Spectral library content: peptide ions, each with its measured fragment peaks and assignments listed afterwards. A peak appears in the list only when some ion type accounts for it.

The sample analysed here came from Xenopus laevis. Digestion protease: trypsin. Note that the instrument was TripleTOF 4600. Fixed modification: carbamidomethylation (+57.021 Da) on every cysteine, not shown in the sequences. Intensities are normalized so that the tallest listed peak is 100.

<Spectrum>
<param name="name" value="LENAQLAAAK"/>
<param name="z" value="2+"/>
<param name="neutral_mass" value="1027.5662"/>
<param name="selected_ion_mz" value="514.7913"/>
<mass_to_charge>215.139 218.151 243.135 289.185 313.191 314.147 357.176 360.226 384.224 410.206 427.231 428.216 458.254 473.311 505.786 538.261 539.251 556.272 584.342 601.368 672.410 769.419 786.451 897.484 898.473 915.497 1028.578</mass_to_charge>
<height>36 6 25 10 2 12 6 15 3 3 4 5 1 19 2 2 2 2 7 19 20 7 100 3 9 24 27</height>
<ann>"a2" "y2" "b2" "y3" "internal AQL" "internal NAQ" "b3" "y4" "internal AQLA" "b4-H2O" "internal NAQL" "b4" "y9++" "y5" "precursor-H2O++" "b5-H2O" "b5-NH3" "b5" "y6-NH3" "y6" "y7" "y8-NH3" "y8" "y9-H2O" "y9-NH3" "y9" "precursor"</ann>
</Spectrum>
Confidence in the match: 0.99

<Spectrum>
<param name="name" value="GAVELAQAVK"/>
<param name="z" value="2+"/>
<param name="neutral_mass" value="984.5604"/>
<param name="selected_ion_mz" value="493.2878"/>
<mass_to_charge>317.219 342.205 357.179 428.247 429.258 516.320 541.301 629.401 758.445 839.465 857.518</mass_to_charge>
<height>10 4 9 9 15 49 4 88 100 7 16</height>
<ann>"y3" "internal VEL" "b4" "y4-NH3" "y8++" "y5" "b6" "y6" "y7" "b9" "y8"</ann>
</Spectrum>
Confidence in the match: 0.99

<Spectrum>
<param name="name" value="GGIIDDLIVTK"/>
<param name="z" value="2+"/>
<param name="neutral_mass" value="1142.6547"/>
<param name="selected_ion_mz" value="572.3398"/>
<mass_to_charge>228.133 248.158 341.218 347.231 457.236 460.316 553.272 688.432 785.445 803.463 899.516 916.549 997.559</mass_to_charge>
<height>25 20 3 25 28 7 4 18 3 100 1 71 1</height>
<ann>"b3" "y2" "b4" "y3" "internal IIDD" "y4" "b6-H2O" "y6" "y7-H2O" "y7" "y8-NH3" "y8" "b10"</ann>
</Spectrum>
Confidence in the match: 0.99

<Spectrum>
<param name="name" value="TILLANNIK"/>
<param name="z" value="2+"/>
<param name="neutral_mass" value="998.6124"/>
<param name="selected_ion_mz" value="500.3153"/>
<mass_to_charge>215.139 227.175 300.129 328.224 374.241 413.216 471.258 488.284 559.324 672.408 785.490</mass_to_charge>
<height>14 6 3 3 3 7 4 7 28 41 100</height>
<ann>"b2" "internal IL" "internal ANN" "b3" "y3" "internal LANN" "y4-NH3" "y4" "y5" "y6" "y7"</ann>
</Spectrum>
Confidence in the match: 0.99

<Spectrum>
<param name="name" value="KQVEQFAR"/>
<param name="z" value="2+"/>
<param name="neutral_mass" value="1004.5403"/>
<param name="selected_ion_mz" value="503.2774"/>
<mass_to_charge>239.146 240.132 257.165 521.284 632.309 650.328 749.396 859.444 877.463 1005.555</mass_to_charge>
<height>2 3 2 7 1 18 34 11 28 100</height>
<ann>"b2-H2O" "b2-NH3" "b2" "y4" "y5-H2O" "y5" "y6" "y7-H2O" "y7" "precursor"</ann>
</Spectrum>
Confidence in the match: 0.98